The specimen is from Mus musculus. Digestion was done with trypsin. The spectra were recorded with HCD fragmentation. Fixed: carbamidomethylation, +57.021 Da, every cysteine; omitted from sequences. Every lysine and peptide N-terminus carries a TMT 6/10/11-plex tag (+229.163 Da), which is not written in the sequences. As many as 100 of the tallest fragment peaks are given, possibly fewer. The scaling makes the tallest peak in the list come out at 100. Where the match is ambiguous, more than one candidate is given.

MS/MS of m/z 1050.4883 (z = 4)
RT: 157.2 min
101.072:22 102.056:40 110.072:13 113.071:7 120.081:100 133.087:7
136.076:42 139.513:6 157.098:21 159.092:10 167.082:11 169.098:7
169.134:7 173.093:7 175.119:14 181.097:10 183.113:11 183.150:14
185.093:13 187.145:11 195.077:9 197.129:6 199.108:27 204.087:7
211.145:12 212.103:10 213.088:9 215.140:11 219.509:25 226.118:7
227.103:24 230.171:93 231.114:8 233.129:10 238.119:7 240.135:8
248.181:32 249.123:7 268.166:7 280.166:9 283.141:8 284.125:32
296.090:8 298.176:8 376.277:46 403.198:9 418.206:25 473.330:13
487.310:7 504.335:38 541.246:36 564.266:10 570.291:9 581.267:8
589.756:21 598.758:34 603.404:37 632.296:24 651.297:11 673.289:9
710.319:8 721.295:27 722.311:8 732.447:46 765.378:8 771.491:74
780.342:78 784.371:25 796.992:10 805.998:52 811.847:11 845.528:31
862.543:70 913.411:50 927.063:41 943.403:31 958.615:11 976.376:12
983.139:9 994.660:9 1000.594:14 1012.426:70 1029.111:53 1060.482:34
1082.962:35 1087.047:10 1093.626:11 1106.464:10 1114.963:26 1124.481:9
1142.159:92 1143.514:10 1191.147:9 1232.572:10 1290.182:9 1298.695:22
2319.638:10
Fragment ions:
- y1 +K, 376.277
- y2 +Q, 504.335
- y3 +V, 603.404
- y4 +E, 732.447
- y5 +I, 845.528
- y6 +I, 958.615
- y9(2+) +PEK, 771.491
- y16(2+), 1191.147
- b3 +SSC, 564.266
- b4 +S, 651.297
- b5 +E, 780.342
- b6 +Y, 943.403
- y2-NH3, 487.310
- y10-H3PO4(2+), 805.998
- y11-H3PO4(2+), 862.543
- y12-H3PO4(2+), 927.063
- y13-H3PO4(2+), 1000.594
- y14-H3PO4(2+), 1029.111
- y15-H3PO4(2+), 1093.626
- y16-H3PO4(2+), 1142.159
- b7-H3PO4, 1012.426
- internal PS-CO, 157.098
- internal PS-H2O, 167.082
- internal PS, 185.093
- internal PE-CO, 199.108
- internal DP, 213.088
- internal PE, 227.103
- internal PSI-H2O, 280.166
- internal PEG, 284.125
- internal PSI, 298.176
- imm Q, 101.072
- imm E, 102.056
- imm F, 120.081
- imm Y, 136.076
- tag ion, 230.171
Putative peptide: SSCSEYS[Phospho]PSIES[Phospho]DPEGFEIS[Phospho]PEKIIEVQK (prob. 85%); else SSCSEYS[Phospho]PS[Phospho]IESDPEGFEIS[Phospho]PEKIIEVQK (prob. 10%)
The fragments leave the site open.
Modifications: phosphorylation on S7, phosphorylation on S12 and phosphorylation on S20
Formula: C165[13C]12H282N36[15N]3O69P3S
Cleavages seen: 12 of 28
Protein's organism: Mus musculus
Precursor neutral mass: 4197.924 Da
Residues whose order the peaks leave open: S1-C3, S7-D13, P14-S20, P21-K23